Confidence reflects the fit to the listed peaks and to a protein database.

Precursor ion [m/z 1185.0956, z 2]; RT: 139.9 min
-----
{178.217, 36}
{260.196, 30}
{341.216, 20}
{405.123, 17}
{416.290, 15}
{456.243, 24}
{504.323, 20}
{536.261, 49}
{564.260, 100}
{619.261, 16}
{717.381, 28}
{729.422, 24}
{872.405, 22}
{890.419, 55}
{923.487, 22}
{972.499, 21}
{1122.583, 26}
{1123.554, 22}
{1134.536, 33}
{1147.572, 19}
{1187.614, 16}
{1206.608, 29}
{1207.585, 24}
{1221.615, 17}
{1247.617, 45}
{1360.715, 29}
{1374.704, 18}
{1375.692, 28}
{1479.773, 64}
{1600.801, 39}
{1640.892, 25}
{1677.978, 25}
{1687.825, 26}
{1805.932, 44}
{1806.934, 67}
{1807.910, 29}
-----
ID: C(pyrocam)IAVHPTQPFILTSSDDMLIK
Certainty: less likely, 35%
Measured neutral mass: 2368.177 Da
Ion assignments: 260.196 y2, 405.123 SSDD internal, 504.323 y4, 536.261 a5, 564.260 b5, 872.405 b8-H2O, 890.419 b8, 1122.583 y10, 1134.536 b10, 1247.617 b11, 1360.715 b12, 1479.773 y13, 1805.932 y16, 1806.934 y16 isotope

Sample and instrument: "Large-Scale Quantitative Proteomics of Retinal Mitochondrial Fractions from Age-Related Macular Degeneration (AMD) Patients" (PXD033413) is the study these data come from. The biological material was derived from Homo sapiens. Experimental condition: material: retinal pigment epithelium, organelle-enriched fraction; clinical group: early AMD (Minnesota Grading System stage 2). The protein sample was treated with trypsin for digestion. Spectra were acquired on Orbitrap Fusion Lumos.